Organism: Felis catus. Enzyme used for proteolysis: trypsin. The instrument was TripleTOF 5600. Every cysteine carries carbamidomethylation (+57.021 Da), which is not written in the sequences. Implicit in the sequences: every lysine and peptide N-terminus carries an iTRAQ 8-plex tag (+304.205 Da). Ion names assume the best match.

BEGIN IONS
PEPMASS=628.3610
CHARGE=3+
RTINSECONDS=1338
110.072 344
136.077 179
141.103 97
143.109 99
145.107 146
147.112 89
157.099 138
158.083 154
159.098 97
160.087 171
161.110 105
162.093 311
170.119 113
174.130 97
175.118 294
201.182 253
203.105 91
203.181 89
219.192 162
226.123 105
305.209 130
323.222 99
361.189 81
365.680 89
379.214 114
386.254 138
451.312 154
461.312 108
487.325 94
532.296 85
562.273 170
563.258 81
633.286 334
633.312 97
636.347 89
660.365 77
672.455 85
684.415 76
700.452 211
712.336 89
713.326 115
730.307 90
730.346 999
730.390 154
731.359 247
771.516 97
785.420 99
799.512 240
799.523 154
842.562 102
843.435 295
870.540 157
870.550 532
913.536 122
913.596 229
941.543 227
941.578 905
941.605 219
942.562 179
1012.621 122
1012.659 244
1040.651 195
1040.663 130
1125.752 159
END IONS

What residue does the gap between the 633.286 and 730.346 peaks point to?
The distance between the peaks is 97.060, which fits the residue mass of proline (P), 97.053.

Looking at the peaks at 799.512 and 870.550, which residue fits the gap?
Here the gap is 71.038, a match for alanine (A) with its residue mass of 71.037.

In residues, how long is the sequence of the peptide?
It contains 17 residues.

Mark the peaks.
- 175.12: y1+ +R
- 361.19: y3+ +GE
- 633.29: y7+
- 730.35: y8+ +P
- 365.68: y8++
- 843.44: y9+ +L
- 461.31: b1+ +R
- 700.45: b4+ +APA
- 799.51: b5+ +V
- 870.55: b6+ +A
- 941.58: b7+ +A
- 1040.65: b8+ +V
- 712.34: y8-H2O+
- 713.33: y8-NH3+
- 771.52: a5+
- 913.60: a7+
- 1012.66: a8+

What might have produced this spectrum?
RAPAVAAVLPAGGSGER
How sure: very high